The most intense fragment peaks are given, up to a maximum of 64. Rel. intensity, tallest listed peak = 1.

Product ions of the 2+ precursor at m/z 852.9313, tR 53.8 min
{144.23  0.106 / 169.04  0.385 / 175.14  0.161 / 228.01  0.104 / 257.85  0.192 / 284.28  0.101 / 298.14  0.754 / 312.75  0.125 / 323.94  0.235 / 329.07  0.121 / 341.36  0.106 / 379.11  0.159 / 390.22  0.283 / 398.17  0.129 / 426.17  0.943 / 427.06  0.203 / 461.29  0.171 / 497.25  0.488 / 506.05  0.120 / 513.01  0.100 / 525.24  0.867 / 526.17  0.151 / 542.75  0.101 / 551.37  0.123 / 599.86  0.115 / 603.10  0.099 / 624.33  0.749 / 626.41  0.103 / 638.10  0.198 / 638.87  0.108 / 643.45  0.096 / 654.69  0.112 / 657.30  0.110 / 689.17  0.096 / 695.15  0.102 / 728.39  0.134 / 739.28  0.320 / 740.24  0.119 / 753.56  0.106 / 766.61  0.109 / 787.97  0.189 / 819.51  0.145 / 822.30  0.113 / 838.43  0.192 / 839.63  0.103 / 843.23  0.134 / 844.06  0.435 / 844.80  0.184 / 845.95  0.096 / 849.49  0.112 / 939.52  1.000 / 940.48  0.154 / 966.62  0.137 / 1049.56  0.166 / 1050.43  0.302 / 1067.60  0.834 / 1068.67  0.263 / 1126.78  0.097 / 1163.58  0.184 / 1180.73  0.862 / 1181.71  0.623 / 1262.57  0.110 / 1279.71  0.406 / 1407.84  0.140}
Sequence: PAEQVLQTVDYANTR, confident, 99%
Molecular formula: C73H117N21O26 | Matched intensity: 71% | Measured neutral mass: 1703.848 Da | Peptide ends: one end was not made by the enzyme
Peak annotations:
175.14 → y1
390.22 → y3
461.29 → y4
624.33 → y5
739.28 → y6
838.43 → y7
939.52 → y8
1067.60 → y9
1180.73 → y10
1279.71 → y11
1407.84 → y12
169.04 → b2
298.14 → b3
426.17 → b4
525.24 → b5
966.62 → b9
1049.56 → y9-18
1163.58 → y10-17
849.49 → b8-18
398.17 → a4
497.25 → a5
844.06 → precursor-18^2
427.06 → b4 isotope
526.17 → b5 isotope
740.24 → y6 isotope
940.48 → y8 isotope
1068.67 → y9 isotope
1181.71 → y10 isotope

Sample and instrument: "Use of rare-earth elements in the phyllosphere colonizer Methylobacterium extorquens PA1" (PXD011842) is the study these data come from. The biological material was derived from Methylorubrum extorquens PA1. Sample conditions: strain: PA1; material: bacterial cells; setting: in planta (Arabidopsis thaliana phyllosphere). The peptides result from digestion with trypsin. Acquisition: HCD on Orbitrap Fusion. MS2 resolution: low (0.5 m/z tolerance).